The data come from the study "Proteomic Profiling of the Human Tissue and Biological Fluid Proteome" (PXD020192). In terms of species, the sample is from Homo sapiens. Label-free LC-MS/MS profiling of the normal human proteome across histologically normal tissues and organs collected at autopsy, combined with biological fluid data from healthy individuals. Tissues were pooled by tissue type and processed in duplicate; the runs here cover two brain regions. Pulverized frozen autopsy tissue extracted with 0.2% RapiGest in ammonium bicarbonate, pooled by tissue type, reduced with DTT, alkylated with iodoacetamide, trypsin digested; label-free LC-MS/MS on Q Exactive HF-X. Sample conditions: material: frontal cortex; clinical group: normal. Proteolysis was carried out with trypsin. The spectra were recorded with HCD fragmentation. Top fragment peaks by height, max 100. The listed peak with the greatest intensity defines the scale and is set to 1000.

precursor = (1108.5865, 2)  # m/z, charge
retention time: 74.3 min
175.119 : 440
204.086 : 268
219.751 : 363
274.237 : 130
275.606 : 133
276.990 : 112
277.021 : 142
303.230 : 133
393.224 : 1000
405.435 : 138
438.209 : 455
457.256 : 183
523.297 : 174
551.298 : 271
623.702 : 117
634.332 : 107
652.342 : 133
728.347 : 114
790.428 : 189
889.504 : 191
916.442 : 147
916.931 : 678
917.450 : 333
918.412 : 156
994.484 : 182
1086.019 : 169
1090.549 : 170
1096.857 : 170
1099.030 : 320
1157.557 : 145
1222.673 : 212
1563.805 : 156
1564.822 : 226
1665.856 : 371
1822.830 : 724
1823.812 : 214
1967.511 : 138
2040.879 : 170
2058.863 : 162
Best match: VGSH(+57.02)ITGGDIYGIVSENSLIK (long shot) / (+57.02)-VGSHITGGDIYGIVSENSLIK (long shot)
Fragment annotation (best match):
438.21	b4
523.30	a5
551.30	b5
634.33	b6-H2O
652.34	b6
790.43	y7
889.50	y8
994.48	b10
1157.56	b11
1222.67	y11
1564.82	y15
1665.86	y16